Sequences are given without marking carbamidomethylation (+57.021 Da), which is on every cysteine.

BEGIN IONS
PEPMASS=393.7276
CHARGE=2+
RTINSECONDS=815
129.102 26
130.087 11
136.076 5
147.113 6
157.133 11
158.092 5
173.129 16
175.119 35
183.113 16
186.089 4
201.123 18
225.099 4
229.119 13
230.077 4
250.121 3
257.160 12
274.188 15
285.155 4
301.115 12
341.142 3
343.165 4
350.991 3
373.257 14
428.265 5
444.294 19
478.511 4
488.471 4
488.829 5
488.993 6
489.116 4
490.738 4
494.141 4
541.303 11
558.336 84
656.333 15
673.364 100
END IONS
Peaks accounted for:
| m/z | ion |
|---|---|
| 175.119 | y(1) |
| 274.188 | y(2) |
| 373.257 | y(3) |
| 444.294 | y(4) |
| 558.336 | y(5) |
| 673.364 | y(6) |
| 229.119 | b(2) |
| 343.165 | b(3) |
| 158.092 | y(1)-NH3 |
| 257.160 | y(2)-NH3 |
| 656.333 | y(6)-NH3 |
| 201.123 | a(2) |
| 186.089 | internal-NA |
| 230.077 | internal-DN |
| 285.155 | internal-NAV |
| 301.115 | internal-DNA |
First choice: IDNAVVR
Match confidence: 99%
Modifications: none | Chemical formula: C33H59N11O11 | Theoretical neutral mass: 785.4396 Da | Error: +1.4 ppm | Bond coverage: 6 of 6 | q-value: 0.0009 | Protein: Ecotin (eco, Q8XE46) | Position in protein: 156-162 | Precursor neutral mass: 785.441 Da | Stretches of unproven order: none

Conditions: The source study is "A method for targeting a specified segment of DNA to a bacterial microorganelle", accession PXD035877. Species: Escherichia coli. Protein cleavage by trypsin. Fragmentation = HCD.